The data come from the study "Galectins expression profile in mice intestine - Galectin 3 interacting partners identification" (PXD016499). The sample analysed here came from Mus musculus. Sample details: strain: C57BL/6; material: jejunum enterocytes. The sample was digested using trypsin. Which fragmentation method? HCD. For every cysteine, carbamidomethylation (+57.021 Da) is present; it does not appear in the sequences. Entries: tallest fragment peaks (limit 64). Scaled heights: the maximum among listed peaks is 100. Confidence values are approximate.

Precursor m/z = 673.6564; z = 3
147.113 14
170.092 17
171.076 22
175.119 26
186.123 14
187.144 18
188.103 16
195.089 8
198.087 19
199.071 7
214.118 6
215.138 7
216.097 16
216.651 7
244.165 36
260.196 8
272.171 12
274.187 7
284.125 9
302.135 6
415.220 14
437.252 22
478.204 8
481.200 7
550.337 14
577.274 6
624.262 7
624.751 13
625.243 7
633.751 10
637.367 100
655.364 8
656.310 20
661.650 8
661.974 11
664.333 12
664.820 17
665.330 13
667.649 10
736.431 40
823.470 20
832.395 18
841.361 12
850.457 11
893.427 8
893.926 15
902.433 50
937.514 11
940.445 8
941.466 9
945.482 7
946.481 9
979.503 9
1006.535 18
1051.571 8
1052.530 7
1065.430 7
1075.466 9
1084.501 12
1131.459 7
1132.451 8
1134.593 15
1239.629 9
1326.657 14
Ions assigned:
- y1+, 175.119
- a2+, 188.103
- internal-GH, 195.089
- b2-H2O+, 198.087
- b2-NH3+, 199.071
- b2+, 216.097
- y2+, 274.187
- internal-PAN(deam), 284.125
- y3+, 437.252
- internal-PAN(deam)GH, 478.204
- b5-H2O+, 481.200
- y4+, 550.337
- b13-NH3++, 633.751
- y5+, 637.367
- precursor-H2O+++, 667.649
- y6+, 736.431
- y7+, 823.470
- y17-H2O++, 893.427
- y17-NH3++, 893.926
- y17++, 902.433
- y8+, 937.514
- y9+, 1051.571
- b11-NH3+, 1065.430
- y10-H2O+, 1134.593
- y11+, 1239.629
- y12+, 1326.657
Proposed sequence: QSPAN(deam)GHSSTNNSVSIYVR
Conf.: 90%
Other possibilities: none
Modified residues: deamidation on N5
Chemical formula: C83H131N27O32
Calculated monoisotopic mass: 2017.9453 Da
Protein: Isoform 4 of Peripheral plasma membrane protein CASK (Cask, O70589-4)
Precursor neutral mass: 2017.947 Da
Stretches of unproven order: Q1-S2, P3-H7, S9-T10